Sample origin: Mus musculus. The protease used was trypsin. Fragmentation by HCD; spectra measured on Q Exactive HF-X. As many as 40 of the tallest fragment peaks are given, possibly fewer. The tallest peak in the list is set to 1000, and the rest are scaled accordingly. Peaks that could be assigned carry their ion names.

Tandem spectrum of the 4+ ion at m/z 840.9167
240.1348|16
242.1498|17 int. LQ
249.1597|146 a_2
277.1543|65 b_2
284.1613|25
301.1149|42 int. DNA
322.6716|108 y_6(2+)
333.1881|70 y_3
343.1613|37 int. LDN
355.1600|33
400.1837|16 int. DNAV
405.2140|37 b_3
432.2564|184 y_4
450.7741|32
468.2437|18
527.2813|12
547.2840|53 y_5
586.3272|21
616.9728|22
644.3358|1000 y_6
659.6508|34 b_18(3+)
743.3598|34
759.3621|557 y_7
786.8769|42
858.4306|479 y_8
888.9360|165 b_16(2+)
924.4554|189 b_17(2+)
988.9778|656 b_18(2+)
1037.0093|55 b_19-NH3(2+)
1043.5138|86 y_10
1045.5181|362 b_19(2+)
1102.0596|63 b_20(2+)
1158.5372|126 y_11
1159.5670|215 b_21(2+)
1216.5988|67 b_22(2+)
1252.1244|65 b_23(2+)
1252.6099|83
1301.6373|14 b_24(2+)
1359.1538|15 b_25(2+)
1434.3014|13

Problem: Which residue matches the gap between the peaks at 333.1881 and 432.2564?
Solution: The gap equals 99.0683 and corresponds to valine (V), which has a residue mass of 99.0684.

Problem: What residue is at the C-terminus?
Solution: That is arginine (R).

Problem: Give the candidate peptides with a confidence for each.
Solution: YLQSNSSSHTRPFSAIAELLDNAVDPDVSAR
Match probability: 0.99

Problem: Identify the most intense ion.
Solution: Assignment for m/z 644.3358: y_6, i.e. the last 6 residues (PDVSAR), charge 1+.

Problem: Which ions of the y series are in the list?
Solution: y3, y4, y5, y6, y7, y8, y10 and y11.

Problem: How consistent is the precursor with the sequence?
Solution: Against the calculated m/z of 840.9168, the error is -0.2 ppm.

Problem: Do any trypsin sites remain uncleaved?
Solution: Zero missed sites.